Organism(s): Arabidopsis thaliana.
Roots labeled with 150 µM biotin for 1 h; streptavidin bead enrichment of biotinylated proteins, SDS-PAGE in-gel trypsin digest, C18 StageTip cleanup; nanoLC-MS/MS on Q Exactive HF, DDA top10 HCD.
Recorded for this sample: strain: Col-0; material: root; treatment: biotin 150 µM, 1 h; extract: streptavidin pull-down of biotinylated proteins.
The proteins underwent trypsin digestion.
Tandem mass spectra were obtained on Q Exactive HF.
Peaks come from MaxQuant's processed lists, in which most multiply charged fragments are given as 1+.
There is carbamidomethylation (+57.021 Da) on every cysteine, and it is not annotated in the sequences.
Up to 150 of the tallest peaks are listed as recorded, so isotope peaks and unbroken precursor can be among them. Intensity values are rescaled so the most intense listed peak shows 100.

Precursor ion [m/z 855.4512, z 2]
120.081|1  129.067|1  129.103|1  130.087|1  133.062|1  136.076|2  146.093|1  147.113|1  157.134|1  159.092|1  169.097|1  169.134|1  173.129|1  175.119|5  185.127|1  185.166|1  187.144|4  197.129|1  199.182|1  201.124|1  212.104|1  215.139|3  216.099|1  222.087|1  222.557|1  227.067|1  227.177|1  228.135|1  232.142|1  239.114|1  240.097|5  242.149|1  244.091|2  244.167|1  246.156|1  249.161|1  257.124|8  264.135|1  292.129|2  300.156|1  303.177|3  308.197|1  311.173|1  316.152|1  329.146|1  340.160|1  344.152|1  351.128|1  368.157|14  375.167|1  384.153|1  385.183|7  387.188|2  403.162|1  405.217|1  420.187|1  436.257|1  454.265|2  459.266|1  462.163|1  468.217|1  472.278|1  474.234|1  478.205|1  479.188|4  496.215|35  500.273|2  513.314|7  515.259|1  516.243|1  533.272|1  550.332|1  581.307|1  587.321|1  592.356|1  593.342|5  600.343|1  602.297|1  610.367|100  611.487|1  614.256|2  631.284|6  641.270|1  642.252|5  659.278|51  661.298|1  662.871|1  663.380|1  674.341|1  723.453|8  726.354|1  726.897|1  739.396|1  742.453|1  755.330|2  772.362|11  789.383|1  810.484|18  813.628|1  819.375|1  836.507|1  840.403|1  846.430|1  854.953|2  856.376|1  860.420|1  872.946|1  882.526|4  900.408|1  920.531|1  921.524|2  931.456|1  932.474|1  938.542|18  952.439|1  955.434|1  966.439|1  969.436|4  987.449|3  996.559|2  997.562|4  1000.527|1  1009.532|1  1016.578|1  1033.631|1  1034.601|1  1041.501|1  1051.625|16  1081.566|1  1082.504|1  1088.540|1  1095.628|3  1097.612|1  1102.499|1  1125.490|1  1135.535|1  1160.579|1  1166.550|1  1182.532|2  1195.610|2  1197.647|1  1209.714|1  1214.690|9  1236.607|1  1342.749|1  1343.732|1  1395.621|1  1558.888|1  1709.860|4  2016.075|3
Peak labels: 136.076 [Y immonium], 173.129 [internal-SL-CO], 175.119 [y1+], 201.124 [internal-SL], 212.104 [a2+], 216.099 [internal-QS], 222.087 [b2-H2O+], 240.097 [b2+], 242.149 [internal-LQ], 257.124 [internal-QQ], 264.135 [internal-QY-CO], 292.129 [internal-QY], 303.177 [y2+], 308.197 [internal-LPP], 340.160 [a3+], 351.128 [b3-NH3+], 368.157 [b3+], 385.183 [internal-QQQ], 420.187 [internal-QQY], 436.257 [internal-PPLQ], 468.217 [a4+], 478.205 [b4-H2O+], 479.188 [b4-NH3+], 496.215 [b4+], 513.314 [y4+], 533.272 [internal-QQYL], 593.342 [y5-NH3+], 610.367 [y5+], 631.284 [a5+], 641.270 [b5-H2O+], 642.252 [b5-NH3+], 659.278 [b5+], 662.871 [y11-H2O++], 723.453 [y6+], 726.897 [y12-H2O++], 755.330 [b6-NH3+], 772.362 [b6+], 810.484 [y7+], 920.531 [y8-H2O+], 938.542 [y8+], 969.436 [b8-H2O+], 987.449 [b8+], 1034.601 [y9-NH3+], 1051.625 [y9+], 1214.690 [y10+], 1342.749 [y11+]
Proposed peptides: {"[Gln->pyro-Glu]-QQQQYLQSLPPLQR": "almost certain"}
Monoisotopic mass: 1708.8897 Da
Mass error: -1.1 ppm
Intensity explained: 80%
Backbone bonds with an ion: 11 of 13
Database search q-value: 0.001
Measured neutral mass: 1708.888 Da
Order taken from the database: Q1-Q2, P11-L12